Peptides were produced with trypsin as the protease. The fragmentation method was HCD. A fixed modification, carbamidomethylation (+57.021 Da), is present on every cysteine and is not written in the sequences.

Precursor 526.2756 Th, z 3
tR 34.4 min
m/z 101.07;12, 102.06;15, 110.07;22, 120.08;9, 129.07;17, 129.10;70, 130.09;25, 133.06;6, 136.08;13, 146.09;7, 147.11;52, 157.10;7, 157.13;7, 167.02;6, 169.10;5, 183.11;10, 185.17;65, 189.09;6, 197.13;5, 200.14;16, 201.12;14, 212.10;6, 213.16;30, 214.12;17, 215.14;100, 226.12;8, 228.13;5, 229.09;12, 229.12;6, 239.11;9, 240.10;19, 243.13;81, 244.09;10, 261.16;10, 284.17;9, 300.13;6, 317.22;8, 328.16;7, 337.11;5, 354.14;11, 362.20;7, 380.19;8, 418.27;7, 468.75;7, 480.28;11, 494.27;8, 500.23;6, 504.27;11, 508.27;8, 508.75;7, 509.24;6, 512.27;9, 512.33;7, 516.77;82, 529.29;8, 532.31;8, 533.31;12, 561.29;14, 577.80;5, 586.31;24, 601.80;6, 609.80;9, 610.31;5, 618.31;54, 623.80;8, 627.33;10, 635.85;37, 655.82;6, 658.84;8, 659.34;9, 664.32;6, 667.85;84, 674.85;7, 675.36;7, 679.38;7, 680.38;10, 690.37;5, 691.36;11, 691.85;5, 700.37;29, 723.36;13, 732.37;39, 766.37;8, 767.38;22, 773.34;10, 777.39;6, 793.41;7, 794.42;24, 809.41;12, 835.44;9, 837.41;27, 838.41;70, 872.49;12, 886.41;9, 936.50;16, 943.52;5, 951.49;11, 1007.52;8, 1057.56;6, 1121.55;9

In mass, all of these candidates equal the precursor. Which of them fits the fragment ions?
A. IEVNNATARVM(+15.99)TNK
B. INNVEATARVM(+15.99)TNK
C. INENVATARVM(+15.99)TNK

The peptide is IEVNNATARVM(+15.99)TNK (A).

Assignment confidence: almost certain
Interpreted peaks: {"imm(E)": 102.06, "y1-H2O": 129.10, "y1-NH3": 130.09, "y1": 147.11, "a2": 215.14, "b2": 243.13, "y2": 261.16, "NNA internal": 300.13, "VNN internal": 328.16, "y3": 362.20, "y8++": 468.75, "y9++": 504.27, "y4": 509.24, "y10-CH4SO++": 529.29, "y10++": 561.29, "y11-CH4SO++": 586.31, "y11-NH3++": 609.80, "y11++": 618.31, "y12-CH4SO++": 635.85, "b12++": 658.84, "y12-NH3++": 659.34, "y12++": 667.85, "y13-CH4SO++": 700.37, "y13-H2O++": 723.36, "y13++": 732.37, "y7": 835.44, "y8-CH4SO": 872.49, "y8": 936.50, "b9-H2O": 951.49, "y9": 1007.52, "y10": 1121.55}